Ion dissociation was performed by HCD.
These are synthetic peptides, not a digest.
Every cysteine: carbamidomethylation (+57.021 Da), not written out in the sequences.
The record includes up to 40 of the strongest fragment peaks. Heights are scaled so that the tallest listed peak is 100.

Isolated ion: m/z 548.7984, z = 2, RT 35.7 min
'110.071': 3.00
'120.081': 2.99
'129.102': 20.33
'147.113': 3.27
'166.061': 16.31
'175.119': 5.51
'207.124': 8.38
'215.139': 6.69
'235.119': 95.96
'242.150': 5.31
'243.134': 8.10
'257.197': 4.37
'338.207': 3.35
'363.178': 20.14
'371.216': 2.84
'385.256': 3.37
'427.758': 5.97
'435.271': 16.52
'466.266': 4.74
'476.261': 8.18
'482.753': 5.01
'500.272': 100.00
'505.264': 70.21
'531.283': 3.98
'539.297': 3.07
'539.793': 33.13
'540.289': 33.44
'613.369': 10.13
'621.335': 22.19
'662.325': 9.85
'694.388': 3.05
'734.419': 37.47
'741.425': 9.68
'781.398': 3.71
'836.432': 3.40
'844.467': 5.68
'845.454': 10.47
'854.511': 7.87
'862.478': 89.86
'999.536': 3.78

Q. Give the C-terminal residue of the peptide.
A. Arginine, symbol R.

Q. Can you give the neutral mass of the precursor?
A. Evaluating 2 × (m/z − 1.00728) gives 1095.582 Da.

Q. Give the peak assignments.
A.
110.071 imm H
120.081 imm F
175.119 y(1)
207.124 a(2)
235.119 b(2)
242.150 int. QI
363.178 b(3)
435.271 y(3)
476.261 b(4)
500.272 y(8) 2+
539.793 p-H2O 2+
540.289 p-NH3 2+
621.335 y(5)
662.325 b(6)
734.419 y(6)
844.467 y(7)-H2O
845.454 y(7)-NH3
862.478 y(7)
999.536 y(8)

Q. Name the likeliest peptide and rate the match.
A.
- PHQIADLFR [0.99]